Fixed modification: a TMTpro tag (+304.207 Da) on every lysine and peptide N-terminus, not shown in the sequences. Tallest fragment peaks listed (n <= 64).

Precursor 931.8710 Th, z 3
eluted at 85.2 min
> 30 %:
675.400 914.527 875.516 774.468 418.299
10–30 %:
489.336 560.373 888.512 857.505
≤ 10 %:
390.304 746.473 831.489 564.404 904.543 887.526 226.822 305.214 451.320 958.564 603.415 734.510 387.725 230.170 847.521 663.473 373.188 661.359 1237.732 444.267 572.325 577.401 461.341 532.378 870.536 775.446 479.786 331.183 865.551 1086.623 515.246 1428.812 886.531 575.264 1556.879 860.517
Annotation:
564.404 → y2
887.526 → b5
305.214 → whole tag
451.320 → y1
958.564 → b6
734.510 → y4
663.473 → y3
661.359 → b3
1237.732 → y8
865.551 → y5
1086.623 → b7
1428.812 → b11
1556.879 → b12
Top candidate: NQNIIAQGSVVQPFQMAVIK
Conf.: 0.90
Chemical formula: C113[13C]14H211N29[15N]4O34S; Monoisotopic mass: 2792.5868 Da; Precursor error: +1.6 ppm; Source protein: Membrane protein containing HD superfamily hydrolase domain (Bd1486, Q6MMY4); Measured neutral mass: 2792.591 Da

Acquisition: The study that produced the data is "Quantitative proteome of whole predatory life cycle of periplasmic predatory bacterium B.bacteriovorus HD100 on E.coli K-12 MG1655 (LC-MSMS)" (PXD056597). The sample comes from Bdellovibrio bacteriovorus HD100. Conditions of this sample: strain: HD100 and K-12 MG1655; material: cell pellet; genotype: wild type; medium: Ca/HEPES buffer. Proteolytic enzyme: trypsin. These spectra were measured on Orbitrap Fusion Lumos.